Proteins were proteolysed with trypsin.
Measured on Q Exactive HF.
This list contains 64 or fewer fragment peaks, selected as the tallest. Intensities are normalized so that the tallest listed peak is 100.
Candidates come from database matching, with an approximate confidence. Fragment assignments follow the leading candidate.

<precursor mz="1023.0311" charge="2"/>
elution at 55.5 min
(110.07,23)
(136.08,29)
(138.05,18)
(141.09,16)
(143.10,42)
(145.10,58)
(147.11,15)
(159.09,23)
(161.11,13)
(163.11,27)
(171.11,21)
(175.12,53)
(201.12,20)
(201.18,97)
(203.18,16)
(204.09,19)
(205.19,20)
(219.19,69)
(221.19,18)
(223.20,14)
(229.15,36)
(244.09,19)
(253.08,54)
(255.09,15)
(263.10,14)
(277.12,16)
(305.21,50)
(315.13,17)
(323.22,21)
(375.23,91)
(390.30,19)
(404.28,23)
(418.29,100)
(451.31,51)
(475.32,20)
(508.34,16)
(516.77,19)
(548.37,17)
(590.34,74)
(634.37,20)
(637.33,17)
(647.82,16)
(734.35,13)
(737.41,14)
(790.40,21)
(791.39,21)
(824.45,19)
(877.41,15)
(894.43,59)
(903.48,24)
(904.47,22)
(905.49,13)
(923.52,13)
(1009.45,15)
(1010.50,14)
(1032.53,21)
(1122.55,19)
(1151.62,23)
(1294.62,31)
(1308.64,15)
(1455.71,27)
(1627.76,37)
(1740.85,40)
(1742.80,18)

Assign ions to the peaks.
y1 +R at 175.12, y3 +SI at 375.23, y5 +FN(deam) at 637.33, y7 +QE at 894.43, y8 +D at 1009.45, y9 +I at 1122.55, y11 +SV at 1308.64, y12 +F at 1455.71, y14 +GD at 1627.76, b1 +(itraq8)-L at 418.29, b2 +G at 475.32, b3 +D at 590.34, b4 +F at 737.41, b5 +S at 824.45, b6 +V at 923.52, b8 +ID at 1151.62, y7-NH3 at 877.41, b6-H2O at 905.49, a1 at 390.30

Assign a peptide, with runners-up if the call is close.
(itraq8)-LGDFSVIDQEFN(deam)SIR (98%)

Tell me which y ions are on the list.
y1, y3, y5, y7, y8, y9, y11, y12 and y14.

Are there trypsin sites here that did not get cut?
Zero.

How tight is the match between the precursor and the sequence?
theoretical_mz=1023.0283; error=+2.8 ppm.